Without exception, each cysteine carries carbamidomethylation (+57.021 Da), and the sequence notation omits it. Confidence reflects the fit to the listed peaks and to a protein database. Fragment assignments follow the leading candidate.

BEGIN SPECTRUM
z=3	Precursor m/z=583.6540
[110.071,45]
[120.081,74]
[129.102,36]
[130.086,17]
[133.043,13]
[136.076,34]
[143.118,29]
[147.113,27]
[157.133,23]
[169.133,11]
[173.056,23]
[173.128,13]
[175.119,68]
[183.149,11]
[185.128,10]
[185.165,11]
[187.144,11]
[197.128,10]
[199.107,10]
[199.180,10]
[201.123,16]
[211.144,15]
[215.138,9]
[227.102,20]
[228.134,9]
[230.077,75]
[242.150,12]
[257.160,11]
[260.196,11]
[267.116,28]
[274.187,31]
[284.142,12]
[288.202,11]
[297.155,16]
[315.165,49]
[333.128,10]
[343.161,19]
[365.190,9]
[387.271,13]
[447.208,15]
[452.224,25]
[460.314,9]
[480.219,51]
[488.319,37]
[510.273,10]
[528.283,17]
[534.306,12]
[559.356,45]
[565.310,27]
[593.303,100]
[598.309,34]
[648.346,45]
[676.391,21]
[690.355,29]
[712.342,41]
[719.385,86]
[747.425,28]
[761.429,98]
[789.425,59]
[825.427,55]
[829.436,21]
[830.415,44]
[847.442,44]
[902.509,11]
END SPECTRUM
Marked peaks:
175.12 → y1
274.19 → y2
387.27 → y3
488.32 → y4
559.36 → y5
719.39 → y6
847.44 → y7
343.16 → b3
480.22 → b4
593.30 → b5
297.16 → b5++
690.36 → b6
789.43 → b7
902.51 → b8
257.16 → y2-NH3
829.44 → y7-H2O
830.42 → y7-NH3
201.12 → a2
315.17 → a3
452.22 → a4
565.31 → a5
761.43 → a7
169.13 → internal-PV-CO
183.15 → internal-LP-CO
187.14 → internal-TI-CO
197.13 → internal-PV
211.14 → internal-LP
215.14 → internal-TI
228.13 → internal-LN
242.15 → internal-IQ
365.19 → internal-LNH
110.07 → imm H
133.04 → imm C(cam)
Peptide: DLNHLPVIQCATIVR - 99%
Mods: only the fixed ones; Chemical formula: C76H129N23O22S; Matched intensity: 58%; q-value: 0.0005; Measured neutral mass: 1747.940 Da; Order not shown by the fragments: D1-N3

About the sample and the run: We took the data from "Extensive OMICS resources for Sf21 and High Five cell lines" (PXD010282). The study covers Spodoptera frugiperda and Trichoplusia ni. Protease used: trypsin. Fragments with a clear isotope pattern were recalculated as singly charged ions.